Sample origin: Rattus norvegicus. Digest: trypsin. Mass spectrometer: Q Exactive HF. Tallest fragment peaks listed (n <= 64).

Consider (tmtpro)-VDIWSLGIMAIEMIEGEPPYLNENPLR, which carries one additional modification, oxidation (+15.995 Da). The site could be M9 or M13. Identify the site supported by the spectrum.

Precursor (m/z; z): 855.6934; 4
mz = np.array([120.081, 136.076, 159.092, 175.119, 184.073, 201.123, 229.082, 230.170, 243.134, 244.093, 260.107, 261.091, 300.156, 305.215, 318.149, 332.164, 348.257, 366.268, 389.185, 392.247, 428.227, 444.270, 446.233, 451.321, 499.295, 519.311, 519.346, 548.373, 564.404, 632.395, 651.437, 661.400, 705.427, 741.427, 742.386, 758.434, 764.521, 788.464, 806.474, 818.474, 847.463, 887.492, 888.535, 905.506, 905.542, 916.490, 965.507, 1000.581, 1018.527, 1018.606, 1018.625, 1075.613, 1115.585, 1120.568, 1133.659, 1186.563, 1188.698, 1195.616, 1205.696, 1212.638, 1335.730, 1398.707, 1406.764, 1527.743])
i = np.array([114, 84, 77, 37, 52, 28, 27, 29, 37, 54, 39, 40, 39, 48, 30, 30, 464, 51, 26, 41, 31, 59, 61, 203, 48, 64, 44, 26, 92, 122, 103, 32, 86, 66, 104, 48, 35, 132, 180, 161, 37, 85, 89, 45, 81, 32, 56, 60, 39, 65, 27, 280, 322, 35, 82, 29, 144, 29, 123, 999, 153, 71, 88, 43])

Fits M9, not M13: b9 at 1335.730 and b10 at 1406.764. M9 bears the modification, and the peptide is (tmtpro)-VDIWSLGIM(ox)AIEMIEGEPPYLNENPLR.

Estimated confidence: secure
Annotated peaks:
175.119: y1
499.295: y4
742.386: y6
1018.527: y8
1115.585: y9
1212.638: y10
1398.707: y12
1527.743: y13
519.311: b2
632.395: b3
818.474: b4
905.506: b5
1075.613: b7
1188.698: b8
1335.730: b9
1406.764: b10
1195.616: y10-NH3
887.492: b5-H2O
1000.581: b6-H2O
201.123: SL internal
243.134: IE internal
244.093: NE internal
261.091: EM internal
300.156: IEG internal
318.149: GIM(ox) internal
332.164: IM(ox)A internal
389.185: GIM(ox)A internal
136.076: immonium Y
159.092: immonium W
305.215: whole tag